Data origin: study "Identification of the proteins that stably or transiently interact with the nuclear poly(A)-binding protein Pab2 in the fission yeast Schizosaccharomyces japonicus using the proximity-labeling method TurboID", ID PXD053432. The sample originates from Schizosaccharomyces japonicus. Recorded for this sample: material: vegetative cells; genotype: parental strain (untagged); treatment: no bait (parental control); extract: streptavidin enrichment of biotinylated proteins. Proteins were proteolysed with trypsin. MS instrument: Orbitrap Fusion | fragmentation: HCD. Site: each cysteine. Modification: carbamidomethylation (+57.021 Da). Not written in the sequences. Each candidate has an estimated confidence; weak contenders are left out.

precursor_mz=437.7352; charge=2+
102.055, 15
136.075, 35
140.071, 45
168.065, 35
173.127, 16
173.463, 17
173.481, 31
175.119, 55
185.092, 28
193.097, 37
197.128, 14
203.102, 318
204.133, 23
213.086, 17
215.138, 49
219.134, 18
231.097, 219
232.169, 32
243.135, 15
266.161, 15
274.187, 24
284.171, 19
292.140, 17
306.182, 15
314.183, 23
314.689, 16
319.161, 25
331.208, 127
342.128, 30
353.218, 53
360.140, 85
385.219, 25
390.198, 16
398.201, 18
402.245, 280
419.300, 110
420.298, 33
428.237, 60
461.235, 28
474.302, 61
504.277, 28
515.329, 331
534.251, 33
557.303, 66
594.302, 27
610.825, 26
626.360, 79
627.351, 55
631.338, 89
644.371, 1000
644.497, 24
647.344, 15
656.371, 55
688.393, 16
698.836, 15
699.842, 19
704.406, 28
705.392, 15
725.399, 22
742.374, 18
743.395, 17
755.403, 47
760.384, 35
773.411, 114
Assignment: TEELAGVR (99%)
PTMs: none | Chemical formula: C36H63N11O14 | Monoisotopic mass: 873.4556 Da | Cleavages seen: 7 of 7 | From protein: GTP cyclohydrolase II (urg1, B6K7J7) | Protein's organism: Schizosaccharomyces japonicus | Residues the ladder does not order: none
Peak identities: 102.055 imm E, 175.119 y1, 203.102 a2, 213.086 b2-H2O, 215.138 int. EL-CO, 231.097 b2, 243.135 int. EL, 274.187 y2, 314.183 y3-NH3, 331.208 y3, 342.128 b3-H2O, 360.140 b3, 385.219 y4-NH3, 402.245 y4, 515.329 y5, 626.360 y6-H2O, 627.351 y6-NH3, 644.371 y6, 755.403 y7-H2O, 773.411 y7